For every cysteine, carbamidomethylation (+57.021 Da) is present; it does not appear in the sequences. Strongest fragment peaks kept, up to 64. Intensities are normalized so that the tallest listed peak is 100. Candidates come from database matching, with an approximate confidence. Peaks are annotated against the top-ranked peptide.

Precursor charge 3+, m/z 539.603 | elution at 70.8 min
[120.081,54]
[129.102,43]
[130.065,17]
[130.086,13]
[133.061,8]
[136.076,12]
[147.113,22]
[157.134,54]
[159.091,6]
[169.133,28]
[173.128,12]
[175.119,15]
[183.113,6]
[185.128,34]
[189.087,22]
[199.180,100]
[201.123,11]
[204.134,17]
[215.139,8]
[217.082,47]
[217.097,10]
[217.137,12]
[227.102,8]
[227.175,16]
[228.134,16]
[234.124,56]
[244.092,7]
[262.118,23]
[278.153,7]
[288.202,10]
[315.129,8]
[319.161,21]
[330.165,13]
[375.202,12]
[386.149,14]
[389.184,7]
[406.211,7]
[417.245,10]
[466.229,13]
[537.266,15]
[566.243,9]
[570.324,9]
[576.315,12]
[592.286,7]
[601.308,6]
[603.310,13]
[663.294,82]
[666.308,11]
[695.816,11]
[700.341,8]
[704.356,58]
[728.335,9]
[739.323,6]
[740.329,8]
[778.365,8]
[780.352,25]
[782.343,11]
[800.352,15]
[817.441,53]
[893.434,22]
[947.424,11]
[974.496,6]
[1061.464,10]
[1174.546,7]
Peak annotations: 120.08 immonium F, 129.10 y1-H2O+, 130.09 y1-NH3+, 147.11 y1+, 199.18 a2+, 227.18 b2+, 278.15 y2+, 330.17 internal-ISE, 375.20 internal-LNF, 386.15 internal-PCQ, 389.18 y3-NH3+, 406.21 y3+, 566.24 y4+, 663.29 y5+, 695.82 y11++, 800.35 y6+, 817.44 b7+, 947.42 y7+, 1061.46 y8+, 1174.55 y9+
Rank 1: LISELNFHPCQMK 0.99
Modifications: only the fixed ones | Monoisotopic mass: 1615.7851 Da | Matched intensity: 41% | Bonds covered: 10 of 12 | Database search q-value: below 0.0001 | Protein: Presequence protease, mitochondrial (pitrm1, A0A8C4ICH9) | Residues: 831-843 | Measured neutral mass: 1615.787 Da

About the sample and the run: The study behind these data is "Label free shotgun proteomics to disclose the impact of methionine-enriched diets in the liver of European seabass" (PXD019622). Sample species: Dicentrarchus labrax. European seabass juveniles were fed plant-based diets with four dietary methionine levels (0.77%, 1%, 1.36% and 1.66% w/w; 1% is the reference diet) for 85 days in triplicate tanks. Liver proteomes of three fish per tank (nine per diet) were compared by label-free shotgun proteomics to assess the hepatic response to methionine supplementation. The sample: material: liver; time: 85 days of feeding. Peptides were generated by digestion with trypsin. Acquired on Q Exactive.